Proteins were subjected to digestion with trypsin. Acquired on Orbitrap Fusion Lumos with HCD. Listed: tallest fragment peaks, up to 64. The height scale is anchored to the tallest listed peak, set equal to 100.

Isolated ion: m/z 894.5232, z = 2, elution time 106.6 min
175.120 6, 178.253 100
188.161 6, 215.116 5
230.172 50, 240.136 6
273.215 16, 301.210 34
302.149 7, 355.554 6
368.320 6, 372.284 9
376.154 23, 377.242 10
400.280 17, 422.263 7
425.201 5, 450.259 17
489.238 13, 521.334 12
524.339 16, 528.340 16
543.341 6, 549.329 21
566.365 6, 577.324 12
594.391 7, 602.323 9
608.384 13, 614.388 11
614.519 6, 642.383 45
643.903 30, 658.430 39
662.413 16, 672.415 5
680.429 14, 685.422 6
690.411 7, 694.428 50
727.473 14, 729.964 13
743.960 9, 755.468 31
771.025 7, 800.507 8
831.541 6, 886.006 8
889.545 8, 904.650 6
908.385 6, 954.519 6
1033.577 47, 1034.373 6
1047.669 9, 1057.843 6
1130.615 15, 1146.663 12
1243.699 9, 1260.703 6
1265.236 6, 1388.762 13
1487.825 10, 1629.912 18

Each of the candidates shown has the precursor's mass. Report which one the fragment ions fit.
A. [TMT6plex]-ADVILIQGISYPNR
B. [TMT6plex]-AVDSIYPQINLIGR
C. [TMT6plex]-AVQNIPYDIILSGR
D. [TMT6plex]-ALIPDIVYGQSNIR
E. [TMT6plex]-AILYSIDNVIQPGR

[TMT6plex]-AVQNIPYDIILSGR, choice C. In terms of matched b and y ions, the counts are 3 for A, 5 for B, 14 for C, 3 for D and 3 for E.

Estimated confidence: 99%
Annotated peaks:
- y1, 175.120
- y2-NH3, 215.116
- whole tag, 230.172
- a1, 273.215
- b1, 301.210
- y3-NH3, 302.149
- a2, 372.284
- int PYD, 376.154
- b2, 400.280
- int IPYD, 489.238
- b3, 528.340
- int PYDII, 602.323
- a4, 614.388
- b4, 642.383
- y6, 658.430
- a5, 727.473
- b5, 755.468
- precursor-NH3++, 886.006
- y9, 1033.577
- b8, 1130.615
- y10, 1146.663
- b9, 1243.699
- y11, 1260.703
- y12, 1388.762
- y13, 1487.825